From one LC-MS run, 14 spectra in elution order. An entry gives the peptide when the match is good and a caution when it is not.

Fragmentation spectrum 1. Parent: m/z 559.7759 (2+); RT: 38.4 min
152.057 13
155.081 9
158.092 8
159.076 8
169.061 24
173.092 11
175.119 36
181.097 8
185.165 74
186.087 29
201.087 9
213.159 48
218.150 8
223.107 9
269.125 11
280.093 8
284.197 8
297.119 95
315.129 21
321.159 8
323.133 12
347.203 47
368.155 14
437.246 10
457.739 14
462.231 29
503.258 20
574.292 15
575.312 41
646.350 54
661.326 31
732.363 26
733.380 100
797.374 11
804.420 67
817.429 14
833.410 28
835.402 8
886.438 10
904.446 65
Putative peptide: EGQASALDTAR
Probability correct: 0.99
Modifications: none | Residues whose order the peaks leave open: E1-Q3, T9-A10
Annotation: {"175.12": "y(1)+", "347.20": "y(3)+", "462.23": "y(4)+", "575.31": "y(5)+", "646.35": "y(6)+", "733.38": "y(7)+", "804.42": "y(8)+", "315.13": "b(3)+", "158.09": "y(1)-NH3+", "457.74": "y(9)-H2O++", "169.06": "b(2)-H2O+", "297.12": "b(3)-H2O+", "368.16": "b(4)-H2O+", "159.08": "a(2)+", "155.08": "internal TA-H2O", "173.09": "internal TA", "186.09": "internal GQ"}
Probable co-eluting peptide: VIATASAGAAER [z=2] - b(2)+ 213.16, b(3)+ 284.20, y(5)+ 503.26, y(6)+ 574.29, y(7)+ 661.33, y(8)+ 732.36, y(9)+ 833.41, y(10)+ 904.45

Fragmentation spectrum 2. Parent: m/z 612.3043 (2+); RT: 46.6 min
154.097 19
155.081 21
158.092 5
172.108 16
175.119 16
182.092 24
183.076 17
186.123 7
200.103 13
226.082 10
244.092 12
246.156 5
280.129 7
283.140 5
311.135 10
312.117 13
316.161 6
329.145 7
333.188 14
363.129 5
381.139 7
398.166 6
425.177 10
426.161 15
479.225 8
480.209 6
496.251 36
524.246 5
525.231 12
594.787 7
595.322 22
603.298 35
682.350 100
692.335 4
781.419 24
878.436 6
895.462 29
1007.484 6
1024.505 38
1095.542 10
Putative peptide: QAENVSVYSAR
Probability correct: 0.99
Modifications: none | Residues whose order the peaks leave open: none
Annotation: {"175.12": "y(1)+", "246.16": "y(2)+", "333.19": "y(3)+", "496.25": "y(4)+", "595.32": "y(5)+", "682.35": "y(6)+", "781.42": "y(7)+", "895.46": "y(8)+", "1024.51": "y(9)+", "1095.54": "y(10)+", "200.10": "b(2)+", "329.15": "b(3)+", "158.09": "y(1)-NH3+", "316.16": "y(3)-NH3+", "479.23": "y(4)-NH3+", "878.44": "y(8)-NH3+", "1007.48": "y(9)-NH3+", "182.09": "b(2)-H2O+", "183.08": "b(2)-NH3+", "311.14": "b(3)-H2O+", "312.12": "b(3)-NH3+", "425.18": "b(4)-H2O+", "426.16": "b(4)-NH3+", "524.25": "b(5)-H2O+", "525.23": "b(5)-NH3+", "172.11": "a(2)+", "603.30": "prec-H2O++", "226.08": "internal EN-H2O", "244.09": "internal EN"}

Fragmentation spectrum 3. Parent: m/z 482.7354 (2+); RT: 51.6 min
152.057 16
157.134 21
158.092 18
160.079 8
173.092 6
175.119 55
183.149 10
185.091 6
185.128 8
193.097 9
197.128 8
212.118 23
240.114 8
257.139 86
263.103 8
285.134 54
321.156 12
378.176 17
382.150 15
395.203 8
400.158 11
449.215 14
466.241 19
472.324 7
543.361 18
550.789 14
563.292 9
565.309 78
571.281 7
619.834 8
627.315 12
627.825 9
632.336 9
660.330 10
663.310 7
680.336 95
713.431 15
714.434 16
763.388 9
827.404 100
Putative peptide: HFDVAGYR
Probability correct: 0.99
Modifications: none | Residues whose order the peaks leave open: G6-Y7
Annotation: {"175.12": "y(1)+", "395.20": "y(3)+", "466.24": "y(4)+", "565.31": "y(5)+", "680.34": "y(6)+", "827.40": "y(7)+", "285.13": "b(2)+", "400.16": "b(3)+", "158.09": "y(1)-NH3+", "321.16": "y(2)-NH3+", "378.18": "y(3)-NH3+", "449.22": "y(4)-NH3+", "663.31": "y(6)-NH3+", "382.15": "b(3)-H2O+", "257.14": "a(2)+", "263.10": "internal FD"}

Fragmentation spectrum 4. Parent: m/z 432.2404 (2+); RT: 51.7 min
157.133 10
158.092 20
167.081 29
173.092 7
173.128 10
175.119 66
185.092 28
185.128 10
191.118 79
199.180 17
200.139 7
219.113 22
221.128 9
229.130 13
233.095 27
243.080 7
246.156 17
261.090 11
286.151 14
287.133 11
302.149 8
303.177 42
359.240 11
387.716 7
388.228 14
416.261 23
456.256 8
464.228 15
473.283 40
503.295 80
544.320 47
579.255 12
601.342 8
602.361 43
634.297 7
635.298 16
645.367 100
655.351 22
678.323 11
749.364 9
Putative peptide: AFTANIAR
Probability correct: 0.99
Modifications: none | Residues whose order the peaks leave open: A1-F2
Annotation: {"175.12": "y(1)+", "246.16": "y(2)+", "359.24": "y(3)+", "473.28": "y(4)+", "544.32": "y(5)+", "645.37": "y(6)+", "219.11": "b(2)+", "158.09": "y(1)-NH3+", "229.13": "y(2)-NH3+", "456.26": "y(4)-NH3+", "387.72": "y(7)-H2O++", "302.15": "b(3)-H2O+", "191.12": "a(2)+", "157.13": "internal IA-CO", "173.09": "internal TA", "185.13": "internal IA", "287.13": "internal TAN"}
Probable co-eluting peptide: EMVSIGAR [z=2] - b(2)+ 261.09, y(3)+ 303.18, y(4)+ 416.26, y(5)+ 503.30, y(6)+ 602.36

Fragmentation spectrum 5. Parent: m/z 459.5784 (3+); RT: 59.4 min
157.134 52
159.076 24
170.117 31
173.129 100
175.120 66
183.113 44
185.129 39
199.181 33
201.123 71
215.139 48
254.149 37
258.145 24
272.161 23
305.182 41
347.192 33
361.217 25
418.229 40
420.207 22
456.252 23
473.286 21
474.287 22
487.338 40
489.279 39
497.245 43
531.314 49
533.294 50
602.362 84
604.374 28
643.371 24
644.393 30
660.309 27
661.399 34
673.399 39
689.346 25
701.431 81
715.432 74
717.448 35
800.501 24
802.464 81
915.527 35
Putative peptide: VTGGM(+15.99)DVVDAIKR
Probability correct: 0.99
Modifications: oxidation on M5 | Residues whose order the peaks leave open: V1-T2, G4-M5, A10-K12
Annotation: {"175.12": "y(1)+", "487.34": "y(4)+", "602.36": "y(5)+", "701.43": "y(6)+", "800.50": "y(7)+", "915.53": "y(8)+", "201.12": "b(2)+", "258.15": "b(3)+", "183.11": "b(2)-H2O+", "173.13": "a(2)+"}
Probable co-eluting peptide: LSAILAAEK [z=2] - b(3)+ 272.16, y(3)+ 347.19, y(4)+ 418.23, y(5)+ 531.31, y(7)+ 715.43, y(8)+ 802.46

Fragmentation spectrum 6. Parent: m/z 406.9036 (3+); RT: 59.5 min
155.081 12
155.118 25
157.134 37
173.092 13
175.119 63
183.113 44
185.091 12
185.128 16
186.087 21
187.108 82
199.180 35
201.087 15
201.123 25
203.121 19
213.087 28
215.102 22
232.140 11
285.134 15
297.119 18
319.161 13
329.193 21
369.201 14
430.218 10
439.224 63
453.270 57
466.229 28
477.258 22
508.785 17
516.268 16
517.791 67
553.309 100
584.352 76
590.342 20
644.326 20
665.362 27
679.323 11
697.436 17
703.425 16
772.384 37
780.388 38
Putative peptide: LAEGQLLYRR
Probability correct: 0.90
Modifications: none | Residues whose order the peaks leave open: G4-R9
Annotation: {"175.12": "y(1)+", "453.27": "y(7)++", "517.79": "y(8)++", "553.31": "y(9)++", "185.13": "b(2)+", "477.26": "y(3)-NH3+", "590.34": "y(4)-NH3+", "703.43": "y(5)-NH3+", "508.79": "y(8)-H2O++", "157.13": "a(2)+"}
Probable co-eluting peptide: EVLPDAKFGDK [z=3] - y(3)+ 319.16, y(4)+ 466.23, y(6)+ 665.36, y(7)+ 780.39

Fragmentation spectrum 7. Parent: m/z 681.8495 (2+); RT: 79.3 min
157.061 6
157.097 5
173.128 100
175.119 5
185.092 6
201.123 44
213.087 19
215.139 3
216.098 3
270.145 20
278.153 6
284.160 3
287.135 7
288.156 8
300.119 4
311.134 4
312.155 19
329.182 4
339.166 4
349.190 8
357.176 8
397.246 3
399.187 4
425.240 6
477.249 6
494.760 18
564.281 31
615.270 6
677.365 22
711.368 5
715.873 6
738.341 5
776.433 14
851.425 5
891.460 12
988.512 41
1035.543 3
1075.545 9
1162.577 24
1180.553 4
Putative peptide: SLSSPDVISQAMK
Probability correct: 0.99
Modifications: none | Residues whose order the peaks leave open: S1-L2, M12-K13
Annotation: {"278.15": "y(2)+", "349.19": "y(3)+", "477.25": "y(4)+", "564.28": "y(5)+", "677.37": "y(6)+", "776.43": "y(7)+", "891.46": "y(8)+", "988.51": "y(9)+", "494.76": "y(9)++", "1075.55": "y(10)+", "1162.58": "y(11)+", "201.12": "b(2)+", "288.16": "b(3)+", "270.15": "b(3)-H2O+", "357.18": "b(4)-H2O+", "173.13": "a(2)+", "157.10": "internal SP-CO", "185.09": "internal SP", "213.09": "internal PD", "216.10": "internal SQ", "287.14": "internal SQA", "300.12": "internal SPD", "312.16": "internal PDV", "329.18": "internal ISQ", "399.19": "internal SPDV", "425.24": "internal PDVI"}

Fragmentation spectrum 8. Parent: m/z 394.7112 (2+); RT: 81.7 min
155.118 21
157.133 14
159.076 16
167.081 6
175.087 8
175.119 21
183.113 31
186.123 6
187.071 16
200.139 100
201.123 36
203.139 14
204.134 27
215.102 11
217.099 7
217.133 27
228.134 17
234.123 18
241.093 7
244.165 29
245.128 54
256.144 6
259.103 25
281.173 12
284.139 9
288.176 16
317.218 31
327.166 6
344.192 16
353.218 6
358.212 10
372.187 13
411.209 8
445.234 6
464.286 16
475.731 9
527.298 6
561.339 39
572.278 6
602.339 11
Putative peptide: GSNIVDAI
Probability correct: 0.90
Modifications: none | Residues whose order the peaks leave open: G1-N3, V5-D6, A7-I8
Annotation: {"203.14": "y(2)+", "259.10": "b(3)+", "372.19": "b(4)+", "241.09": "b(3)-H2O+", "344.19": "a(4)+"}

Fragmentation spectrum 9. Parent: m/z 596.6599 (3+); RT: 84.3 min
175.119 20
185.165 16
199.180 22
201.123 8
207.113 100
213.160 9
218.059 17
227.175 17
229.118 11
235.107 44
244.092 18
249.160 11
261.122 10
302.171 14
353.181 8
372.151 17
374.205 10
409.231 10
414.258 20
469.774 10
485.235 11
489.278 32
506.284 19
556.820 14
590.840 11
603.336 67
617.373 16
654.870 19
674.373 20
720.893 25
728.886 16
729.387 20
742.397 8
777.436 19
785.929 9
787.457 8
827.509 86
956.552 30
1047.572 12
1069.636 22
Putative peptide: AYLDQQLEPLKGAVSR
Probability correct: 0.99
Modifications: none | Residues whose order the peaks leave open: A1-Y2, D4-Q6, P9-L10, G12-S15
Annotation: {"175.12": "y(1)+", "489.28": "y(5)+", "617.37": "y(6)+", "827.51": "y(8)+", "414.26": "y(8)++", "956.55": "y(9)+", "1069.64": "y(10)+", "720.89": "y(13)++", "777.44": "y(14)++", "235.11": "b(2)+", "469.77": "y(9)-H2O++", "590.84": "y(11)-NH3++", "654.87": "y(12)-NH3++", "207.11": "a(2)+", "201.12": "internal LD-CO", "229.12": "internal LD", "244.09": "internal DQ", "372.15": "internal DQQ", "485.24": "internal LDQQ"}
Probable co-eluting peptide: LLVETDAPYLAPPPHR [z=3] - b(2)+ 227.18, y(3)+ 409.23, y(4)+ 506.28, y(5)+ 603.34, y(6)+ 674.37, b(7)+ 742.40, y(7)+ 787.46, y(9)+ 1047.57

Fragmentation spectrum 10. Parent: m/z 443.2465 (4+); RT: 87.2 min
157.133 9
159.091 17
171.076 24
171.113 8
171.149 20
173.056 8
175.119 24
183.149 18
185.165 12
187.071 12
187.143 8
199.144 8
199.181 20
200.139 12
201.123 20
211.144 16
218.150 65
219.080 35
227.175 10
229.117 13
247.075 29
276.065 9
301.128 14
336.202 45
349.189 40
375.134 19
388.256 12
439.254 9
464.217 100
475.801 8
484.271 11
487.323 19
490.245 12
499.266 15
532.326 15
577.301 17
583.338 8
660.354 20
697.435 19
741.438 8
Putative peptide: VVHYKPLLDGAIDMAK
Probability correct: 0.99
Modifications: none | Residues whose order the peaks leave open: K5-A11, A15-K16
Annotation: {"218.15": "y(2)+", "349.19": "y(3)+", "464.22": "y(4)+", "577.30": "y(5)+", "199.14": "b(2)+", "336.20": "b(3)+", "499.27": "b(4)+", "200.14": "y(2)-H2O+", "201.12": "y(2)-NH3+", "171.15": "a(2)+", "173.06": "internal DG", "183.15": "internal PL-CO", "199.18": "internal LL-CO", "211.14": "internal PL", "219.08": "internal DM-CO", "227.18": "internal LL", "229.12": "internal LD", "247.08": "internal DM", "301.13": "internal HY", "439.25": "internal PLLD"}

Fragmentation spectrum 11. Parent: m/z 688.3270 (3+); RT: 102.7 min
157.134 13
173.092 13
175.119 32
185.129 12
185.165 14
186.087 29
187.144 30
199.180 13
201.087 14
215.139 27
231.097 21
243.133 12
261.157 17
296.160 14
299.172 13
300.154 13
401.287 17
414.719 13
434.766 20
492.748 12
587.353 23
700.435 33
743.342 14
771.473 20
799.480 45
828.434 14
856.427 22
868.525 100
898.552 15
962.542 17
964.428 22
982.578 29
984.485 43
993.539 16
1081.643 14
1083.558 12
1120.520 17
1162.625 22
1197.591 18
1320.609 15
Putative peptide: QALADMIAEGVSDETRDNK
Probability correct: 0.60
Also possible: something unlisted (0.40)
Annotation: {"261.16": "y(2)+", "964.43": "y(8)+", "1120.52": "y(10)+", "1320.61": "y(12)+", "296.16": "b(3)-NH3+"}

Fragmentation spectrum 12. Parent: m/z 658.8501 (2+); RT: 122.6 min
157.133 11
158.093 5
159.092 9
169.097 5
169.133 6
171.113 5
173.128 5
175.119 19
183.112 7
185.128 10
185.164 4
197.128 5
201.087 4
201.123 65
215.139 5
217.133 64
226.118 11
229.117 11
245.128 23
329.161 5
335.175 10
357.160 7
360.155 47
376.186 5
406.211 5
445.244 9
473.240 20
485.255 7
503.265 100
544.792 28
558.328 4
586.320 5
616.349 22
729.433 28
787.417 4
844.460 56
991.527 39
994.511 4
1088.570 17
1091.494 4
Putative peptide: DIPFDLLPAGMK
Probability correct: 0.99
Modifications: none | Residues whose order the peaks leave open: D1-I2, G10-K12
Annotation: {"335.18": "y(3)+", "406.21": "y(4)+", "503.27": "y(5)+", "616.35": "y(6)+", "729.43": "y(7)+", "844.46": "y(8)+", "991.53": "y(9)+", "1088.57": "y(10)+", "544.79": "y(10)++", "229.12": "b(2)+", "473.24": "b(4)+", "201.12": "a(2)+", "445.24": "a(4)+", "169.10": "internal PA", "217.13": "internal PF-CO", "226.12": "internal PAG", "245.13": "internal PF", "357.16": "internal PAGM", "360.16": "internal PFD", "376.19": "internal FDL", "586.32": "internal PFDLL"}

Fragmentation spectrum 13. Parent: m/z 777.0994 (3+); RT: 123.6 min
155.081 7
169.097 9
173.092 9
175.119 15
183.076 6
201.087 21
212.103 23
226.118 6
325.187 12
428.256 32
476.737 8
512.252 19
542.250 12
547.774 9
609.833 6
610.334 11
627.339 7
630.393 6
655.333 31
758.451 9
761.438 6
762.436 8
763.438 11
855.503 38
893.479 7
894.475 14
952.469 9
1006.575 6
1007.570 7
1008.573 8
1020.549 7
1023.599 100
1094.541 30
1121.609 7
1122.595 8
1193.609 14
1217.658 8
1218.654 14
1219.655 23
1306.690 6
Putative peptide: AFWHLPEAAAVLPAPGASALIAR
Probability correct: 0.99
Modifications: none | Residues whose order the peaks leave open: A1-H4, P6-A8, P13-A14, G16-A17, S18-A22
Annotation: {"175.12": "y(1)+", "630.39": "y(6)+", "758.45": "y(8)+", "855.50": "y(9)+", "428.26": "y(9)++", "1023.60": "y(11)+", "542.25": "b(4)+", "655.33": "b(5)+", "952.47": "b(8)+", "476.74": "b(8)++", "512.25": "b(9)++", "1094.54": "b(10)+", "547.77": "b(10)++", "1193.61": "b(11)+", "1306.69": "b(12)+", "1006.58": "y(11)-NH3+", "627.34": "a(5)+", "155.08": "internal PG", "169.10": "internal PA", "173.09": "internal EA-CO", "183.08": "internal EA-H2O", "201.09": "internal EA", "226.12": "internal APG", "1007.57": "y(11)-NH3+ M+1", "1008.57": "y(11)-NH3+ M+2"}

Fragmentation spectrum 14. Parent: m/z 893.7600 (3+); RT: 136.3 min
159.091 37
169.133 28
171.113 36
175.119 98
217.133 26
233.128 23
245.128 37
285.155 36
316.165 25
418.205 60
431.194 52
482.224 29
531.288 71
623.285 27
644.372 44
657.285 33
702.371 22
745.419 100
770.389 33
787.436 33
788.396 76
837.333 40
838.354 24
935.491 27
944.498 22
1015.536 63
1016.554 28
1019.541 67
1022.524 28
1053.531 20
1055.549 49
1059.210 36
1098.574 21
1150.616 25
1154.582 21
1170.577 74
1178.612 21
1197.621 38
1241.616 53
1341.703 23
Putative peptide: TGPYAAGGIPFADGYADYFTLLNER
Probability correct: 0.90
Modifications: none | Residues whose order the peaks leave open: T1-I9, P10-Y15, Y18-F19, N23-E24
Annotation: {"175.12": "y(1)+", "418.21": "y(3)+", "531.29": "y(4)+", "644.37": "y(5)+", "745.42": "y(6)+", "1055.55": "y(8)+", "1170.58": "y(9)+", "1241.62": "y(10)+", "788.40": "b(9)+", "770.39": "b(9)-H2O+", "171.11": "internal GI", "217.13": "internal PF-CO", "245.13": "internal PF", "316.17": "internal PFA", "431.19": "internal PFAD"}

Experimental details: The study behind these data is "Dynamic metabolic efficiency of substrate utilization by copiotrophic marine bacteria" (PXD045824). The study covers Alteromonas macleodii and Ruegeria pomeroyi DSS-3. Protease used: trypsin. Tandem mass spectra were obtained on Orbitrap Fusion.